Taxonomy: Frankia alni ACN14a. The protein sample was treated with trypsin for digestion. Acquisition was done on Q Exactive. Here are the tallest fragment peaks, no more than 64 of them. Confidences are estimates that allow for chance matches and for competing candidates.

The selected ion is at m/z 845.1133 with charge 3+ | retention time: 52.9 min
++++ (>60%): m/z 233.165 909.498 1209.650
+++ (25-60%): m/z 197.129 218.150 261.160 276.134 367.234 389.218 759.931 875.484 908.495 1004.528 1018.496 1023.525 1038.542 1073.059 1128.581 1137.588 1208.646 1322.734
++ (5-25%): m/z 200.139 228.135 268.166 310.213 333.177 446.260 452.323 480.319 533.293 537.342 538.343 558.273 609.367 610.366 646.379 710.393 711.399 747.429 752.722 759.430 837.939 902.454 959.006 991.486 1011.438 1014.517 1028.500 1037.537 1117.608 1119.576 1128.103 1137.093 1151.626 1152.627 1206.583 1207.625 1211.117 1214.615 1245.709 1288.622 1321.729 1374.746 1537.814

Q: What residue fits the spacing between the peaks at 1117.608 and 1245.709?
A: The gap equals 128.101 and corresponds to lysine (K), which has a residue mass of 128.095.

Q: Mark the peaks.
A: 200.14 y2-H2O; 218.15 y2; 228.14 internal QV; 233.17 a2; 261.16 b2; 276.13 internal FQ; 333.18 y3; 389.22 b3; 446.26 y4; 533.29 y5; 646.38 y6; 747.43 y7; 837.94 y15++; 875.48 y9; 902.45 y16++; 959.01 y17++; 1004.53 y10; 1014.52 y18-H2O++; 1023.53 y18++; 1073.06 y19++; 1117.61 y11; 1128.58 y20-NH3++; 1137.09 y20++; 1137.59 y20++ isotope; 1245.71 y12; 1288.62 b10; 1374.75 y13; 1537.81 y14

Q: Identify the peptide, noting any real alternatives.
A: LFQVELEHYEKIEGATLSLDAK [confident]
Further peaks fit a co-eluting peptide: GIPVLGIEPTPGPAAAAR/2 at m/z 843.98, with 268.17 b3; 367.23 b4; 480.32 b5; 537.34 b6; 710.39 y8; 908.50 y10; 1037.54 y11